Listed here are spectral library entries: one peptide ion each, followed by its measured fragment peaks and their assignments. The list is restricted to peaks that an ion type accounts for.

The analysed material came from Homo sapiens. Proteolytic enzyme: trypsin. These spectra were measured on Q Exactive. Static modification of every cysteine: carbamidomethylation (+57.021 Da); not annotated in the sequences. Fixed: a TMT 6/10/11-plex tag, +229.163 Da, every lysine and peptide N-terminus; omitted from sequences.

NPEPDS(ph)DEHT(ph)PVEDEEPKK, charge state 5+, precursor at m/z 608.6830
1. 110.071,11 <immonium H>
2. 199.107,4 <internal PE-CO>
3. 213.087,3 <internal PD>
4. 227.102,2 <internal PE>
5. 230.170,28 <tag ion>
6. 245.076,2 <internal DE>
7. 249.098,2 <internal EH-H2O>
8. 267.108,3 <internal EH>
9. 316.218,12 <a1>
10. 344.212,100 <b1>
11. 367.270,3 <y2^2>
12. 376.275,11 <y1>
13. 415.796,39 <y3^2>
14. 441.265,5 <b2>
15. 455.318,2 <internal PK>
16. 471.311,2 <y4-H2O^2>
17. 480.317,7 <y4^2>
18. 535.833,4 <y5-H2O^2>
19. 542.313,9 <a3>
20. 544.839,14 <y5^2>
21. 570.307,20 <b3>
22. 602.351,8 <y6^2>
23. 657.866,3 <y7-H2O^2>
24. 666.873,12 <y7^2>
25. 716.407,3 <y8^2>
26. 764.933,14 <y9^2>
27. 806.450,3 <y10-H3PO4^2>
28. 830.585,5 <y3>
29. 966.434,2 <b7-H3PO4>
Confidence in the match: 0.99

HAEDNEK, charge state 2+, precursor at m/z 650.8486
1. 110.071,8 <immonium H>
2. 230.170,100 <tag ion>
3. 339.234,12 <a1>
4. 367.229,21 <b1>
5. 376.275,14 <y1>
6. 438.265,12 <b2>
7. 505.318,7 <y2>
8. 619.361,19 <y3>
9. 682.335,19 <b4>
10. 734.388,9 <y4>
11. 796.380,7 <b5>
12. 934.467,19 <y6>
Confidence in the match: 0.99